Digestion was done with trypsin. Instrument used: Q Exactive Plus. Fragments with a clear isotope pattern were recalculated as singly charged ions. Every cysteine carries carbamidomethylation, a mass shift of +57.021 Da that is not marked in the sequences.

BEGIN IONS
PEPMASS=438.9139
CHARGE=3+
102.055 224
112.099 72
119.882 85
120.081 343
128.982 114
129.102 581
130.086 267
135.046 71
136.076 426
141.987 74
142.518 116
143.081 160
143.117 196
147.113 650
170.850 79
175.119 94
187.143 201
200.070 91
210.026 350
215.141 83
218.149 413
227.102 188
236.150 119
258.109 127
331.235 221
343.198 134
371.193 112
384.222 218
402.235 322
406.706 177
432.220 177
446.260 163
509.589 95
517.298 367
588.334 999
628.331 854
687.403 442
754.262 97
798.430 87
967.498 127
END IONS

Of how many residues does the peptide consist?
13 residues in total.

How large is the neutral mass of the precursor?
It is 1313.720 Da, since (m/z − 1.00728) × 3 gives that value.

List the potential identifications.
{"KATTPEVAADLAK": "99%"}

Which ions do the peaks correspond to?
102.055  immonium E
129.102  y1-H2O
130.086  y1-NH3
143.081  int. AA
147.113  y1
218.149  y2
227.102  int. PE
258.109  int. AAD
331.235  y3
371.193  int. ATTP
384.222  b4-H2O
402.235  b4
446.260  y4
517.298  y5
588.334  y6
628.331  b6
687.403  y7
798.430  b8

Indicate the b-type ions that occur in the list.
b4, b6 and b8.

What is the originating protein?
TPR repeat-containing protein (Fjoh_0488, A5FMN9), residues 437 to 449.